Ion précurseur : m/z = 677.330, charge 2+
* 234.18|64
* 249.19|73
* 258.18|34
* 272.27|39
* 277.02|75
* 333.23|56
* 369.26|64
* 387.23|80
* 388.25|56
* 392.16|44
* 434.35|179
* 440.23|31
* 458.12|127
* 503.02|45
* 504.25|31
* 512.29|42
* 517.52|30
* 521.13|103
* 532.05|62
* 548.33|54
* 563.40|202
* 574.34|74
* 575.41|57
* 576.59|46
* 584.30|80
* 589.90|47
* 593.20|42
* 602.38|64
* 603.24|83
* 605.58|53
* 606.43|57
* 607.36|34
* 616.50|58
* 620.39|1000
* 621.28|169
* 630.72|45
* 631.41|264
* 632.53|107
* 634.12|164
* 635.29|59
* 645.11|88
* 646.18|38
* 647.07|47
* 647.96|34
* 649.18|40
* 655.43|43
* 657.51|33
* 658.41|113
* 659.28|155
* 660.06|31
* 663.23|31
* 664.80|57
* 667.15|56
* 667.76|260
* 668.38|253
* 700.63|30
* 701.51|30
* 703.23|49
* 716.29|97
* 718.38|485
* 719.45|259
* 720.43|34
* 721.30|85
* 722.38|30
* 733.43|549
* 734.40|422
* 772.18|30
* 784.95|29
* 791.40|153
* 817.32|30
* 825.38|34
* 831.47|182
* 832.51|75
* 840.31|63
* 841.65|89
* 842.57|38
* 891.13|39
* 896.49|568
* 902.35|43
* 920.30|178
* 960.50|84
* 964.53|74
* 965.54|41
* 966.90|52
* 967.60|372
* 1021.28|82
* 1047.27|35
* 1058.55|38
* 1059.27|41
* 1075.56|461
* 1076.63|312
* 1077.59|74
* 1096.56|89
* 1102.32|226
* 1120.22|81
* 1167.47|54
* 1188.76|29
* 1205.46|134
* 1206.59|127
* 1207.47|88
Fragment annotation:
234.18,y2
258.18,b3
333.23,y3
369.26,b4-H2O
387.23,b4
434.35,y4
440.23,b5-H2O
458.12,b5
563.40,y5
584.30,y11++
602.38,y6-H2O
603.24,b6-H2O
620.39,y6
668.38,prec-H2O++
716.29,b7-H2O
733.43,y7
791.40,b8
896.49,y8
902.35,b9-H2O
920.30,b9
967.60,y9
1096.56,y10
Assignment: ADAEAYLGETVSK (99%)
Mods: none
Elemental formula: C58H92N14O23
Cleavages seen: 10 of 12
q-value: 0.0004
Precursor neutral mass: 1352.645 Da
Order not fixed by the main ion series: A1-D2, S12-K13

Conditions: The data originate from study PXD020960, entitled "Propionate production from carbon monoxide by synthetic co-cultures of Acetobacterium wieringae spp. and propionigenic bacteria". Species in the dataset: Acetobacterium wieringae and Anaerotignum neopropionicum DSM 3847. Sample conditions: strain: Acetobacterium wieringae strain JM + Anaerotignum neopropionicum DSM 3847; material: cell pellet; treatment: carbon monoxide with 20 mM acetate; medium: basal medium with 1 mM formate, 0.1 g/L yeast extract, 20 mM acetate, CO/N2/CO2 (50:30:20) headspace; time: day 15; extract: SDS lysate, in-gel trypsin digest; fraction: gel slice 1. The proteins had been digested by trypsin. Which instrument and fragmentation? LTQ Orbitrap and CID. Fragment masses are of low resolution, good to about 0.5 m/z.